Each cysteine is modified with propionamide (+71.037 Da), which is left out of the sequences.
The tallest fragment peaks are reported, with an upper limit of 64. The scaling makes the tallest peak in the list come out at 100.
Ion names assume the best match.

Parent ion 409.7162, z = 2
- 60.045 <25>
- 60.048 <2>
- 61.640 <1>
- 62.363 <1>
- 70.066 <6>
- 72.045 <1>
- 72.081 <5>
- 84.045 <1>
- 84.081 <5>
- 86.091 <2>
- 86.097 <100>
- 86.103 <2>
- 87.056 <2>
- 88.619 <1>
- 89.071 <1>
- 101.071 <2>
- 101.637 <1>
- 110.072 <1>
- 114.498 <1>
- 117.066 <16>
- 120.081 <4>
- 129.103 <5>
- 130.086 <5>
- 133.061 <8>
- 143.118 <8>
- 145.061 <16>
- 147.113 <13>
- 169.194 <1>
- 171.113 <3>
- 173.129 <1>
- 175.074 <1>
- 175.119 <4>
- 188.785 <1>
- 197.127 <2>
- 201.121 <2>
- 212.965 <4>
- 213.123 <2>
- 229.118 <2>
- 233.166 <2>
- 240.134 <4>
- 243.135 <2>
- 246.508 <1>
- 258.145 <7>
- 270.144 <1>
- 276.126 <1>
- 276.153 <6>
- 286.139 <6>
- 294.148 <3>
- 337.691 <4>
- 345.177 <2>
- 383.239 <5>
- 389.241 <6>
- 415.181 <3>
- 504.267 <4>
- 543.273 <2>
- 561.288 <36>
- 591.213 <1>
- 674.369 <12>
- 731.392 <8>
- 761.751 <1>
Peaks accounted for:
60.045: a1+
84.045: Imm-E-H2O
84.081: Imm-K-NH3
86.097: Imm-L/I
117.066: a2+
129.103: y1-H2O+
130.086: y1-NH3+
143.118: internal-GL-CO
145.061: b2+
147.113: y1+
171.113: internal-GL
201.121: internal-DL-CO
229.118: internal-DL
240.134: b3-H2O+
243.135: internal-LE
258.145: b3+
276.153: y2+
286.139: internal-LGD
337.691: y6++
389.241: y3+
415.181: internal-GDLE
504.267: y4+
543.273: b6+
561.288: y5+
674.369: y6+
731.392: y7+
Plausible peptides:
#1 SGLGDLEK	very strong
Theoretical neutral mass: 817.4181 Da; Precursor mass error: -0.4 ppm; Protein: 2-oxo-4-hydroxy-4-carboxy-5-ureidoimidazoline decarboxylase (URAD, A5PJD0); Position in protein: 39-46; Taxon: Bos taurus; Termini: one end was not made by the enzyme

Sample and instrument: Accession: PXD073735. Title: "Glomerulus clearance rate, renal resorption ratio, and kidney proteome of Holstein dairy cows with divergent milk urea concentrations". organism=Bos taurus. Proteins were cut into peptides with trypsin. The measurements were made on Q Exactive HF.